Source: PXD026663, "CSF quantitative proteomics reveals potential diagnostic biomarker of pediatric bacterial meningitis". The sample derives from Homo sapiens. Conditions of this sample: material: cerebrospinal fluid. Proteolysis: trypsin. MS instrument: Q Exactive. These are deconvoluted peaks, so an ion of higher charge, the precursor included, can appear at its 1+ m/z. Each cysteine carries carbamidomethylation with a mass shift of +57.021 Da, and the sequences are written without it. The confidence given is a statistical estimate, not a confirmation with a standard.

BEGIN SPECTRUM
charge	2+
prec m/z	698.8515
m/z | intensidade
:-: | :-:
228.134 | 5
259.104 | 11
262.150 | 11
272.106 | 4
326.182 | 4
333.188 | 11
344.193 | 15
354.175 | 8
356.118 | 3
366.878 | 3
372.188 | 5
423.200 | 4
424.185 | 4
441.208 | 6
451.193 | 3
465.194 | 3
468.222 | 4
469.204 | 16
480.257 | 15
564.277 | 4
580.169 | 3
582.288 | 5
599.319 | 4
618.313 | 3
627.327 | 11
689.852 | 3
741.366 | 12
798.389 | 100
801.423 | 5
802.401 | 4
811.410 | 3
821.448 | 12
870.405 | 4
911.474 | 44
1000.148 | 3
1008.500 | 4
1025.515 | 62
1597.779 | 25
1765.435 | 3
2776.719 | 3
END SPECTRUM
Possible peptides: {"GSGGLNLGNFFASR": "very high, 99%"}
Modifications: none | Formula: C61H93N19O19 | Error: -0.8 ppm | Backbone bonds with an ion: 9 of 13 | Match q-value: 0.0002 | Protein: Peptidyl-glycine alpha-amidating monooxygenase (PAM, P19021) | Location: 917-930 | Protein's organism: Homo sapiens | Precursor neutral mass: 1395.688 Da | Order taken from the database: G1-G4, S13-R14
Fragment matches: 228.134 -> internal-LN, 259.104 -> b4, 262.150 -> y2, 333.188 -> y3, 344.193 -> a5, 354.175 -> b5-H2O, 372.188 -> b5, 468.222 -> b6-H2O, 469.204 -> b6-NH3, 480.257 -> y4, 582.288 -> b7-NH3, 599.319 -> b7, 618.313 -> y12-NH3²⁺, 627.327 -> y5, 689.852 -> precursor-H2O²⁺, 741.366 -> y6, 798.389 -> y7, 911.474 -> y8, 1025.515 -> y9